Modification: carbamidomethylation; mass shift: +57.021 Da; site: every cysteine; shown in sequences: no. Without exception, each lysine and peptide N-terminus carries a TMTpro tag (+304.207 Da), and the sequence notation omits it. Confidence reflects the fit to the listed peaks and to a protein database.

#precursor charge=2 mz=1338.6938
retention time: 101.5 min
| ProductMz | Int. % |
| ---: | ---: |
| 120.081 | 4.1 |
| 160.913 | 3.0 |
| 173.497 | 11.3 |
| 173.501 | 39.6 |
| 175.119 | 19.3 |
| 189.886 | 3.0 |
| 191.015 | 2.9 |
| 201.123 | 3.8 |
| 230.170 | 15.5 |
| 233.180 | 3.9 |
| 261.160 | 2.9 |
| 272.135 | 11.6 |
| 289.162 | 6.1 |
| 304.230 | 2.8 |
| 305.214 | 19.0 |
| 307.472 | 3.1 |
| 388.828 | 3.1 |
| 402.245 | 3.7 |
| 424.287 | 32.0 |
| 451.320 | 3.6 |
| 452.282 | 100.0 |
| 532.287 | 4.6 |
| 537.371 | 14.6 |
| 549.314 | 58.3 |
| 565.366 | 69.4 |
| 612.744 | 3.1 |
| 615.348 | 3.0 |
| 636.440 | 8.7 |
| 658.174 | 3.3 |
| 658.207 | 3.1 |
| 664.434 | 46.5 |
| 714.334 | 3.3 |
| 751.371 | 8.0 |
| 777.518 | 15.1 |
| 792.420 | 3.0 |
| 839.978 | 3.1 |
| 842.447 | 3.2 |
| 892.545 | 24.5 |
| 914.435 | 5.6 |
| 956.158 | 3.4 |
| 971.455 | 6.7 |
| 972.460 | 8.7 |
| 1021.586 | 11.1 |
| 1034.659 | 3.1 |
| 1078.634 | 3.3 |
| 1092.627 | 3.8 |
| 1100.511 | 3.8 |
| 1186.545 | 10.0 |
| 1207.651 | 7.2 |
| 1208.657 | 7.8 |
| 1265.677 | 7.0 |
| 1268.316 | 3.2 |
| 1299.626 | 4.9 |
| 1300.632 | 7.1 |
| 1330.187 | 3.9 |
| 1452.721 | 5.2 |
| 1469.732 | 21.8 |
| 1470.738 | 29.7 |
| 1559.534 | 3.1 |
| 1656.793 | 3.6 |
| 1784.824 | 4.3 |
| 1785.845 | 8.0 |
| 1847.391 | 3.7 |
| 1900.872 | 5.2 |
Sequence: FLVLDEADGLLSQGYSDFINR - 99%
Formula: C115[13C]7H187N27[15N]2O38; Monoisotopic mass: 2675.3767 Da; Cleavages seen: 17 of 20; Source protein: ATP-dependent RNA helicase DDX1 (Ddx1, Q641Y8); Measured neutral mass: 2675.373 Da; Order not fixed by the main ion series: G9-L10, S12-Q13, S16-D17
Peak labels: 452.28 is b1; 565.37 is b2; 549.31 is y4; 664.43 is b3; 424.29 is a1; 1470.74 is y13 iso1; 892.55 is b5; 1469.73 is y13; 175.12 is y1; 305.21 is intact tag; 777.52 is b4; 537.37 is a2; 272.14 is y2-NH3; 1021.59 is b6; 1186.55 is y10; 636.44 is a3; 751.37 is y6; 1208.66 is b8 iso1; 1207.65 is b8; 1300.63 is y11 iso1; 971.46 is y8; 289.16 is y2; 914.44 is y7; 1452.72 is y13-NH3; 1299.63 is y11; 532.29 is y4-NH3; 120.08 is imm(F); 1330.19 is p-NH3++; 1092.63 is b7; 201.12 is internal LS; 402.25 is y3; 261.16 is internal FI

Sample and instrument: Sample: Rattus norvegicus. Experimental condition: material: whole brain. Proteins were cut into peptides with trypsin. Setup: Orbitrap Fusion, HCD.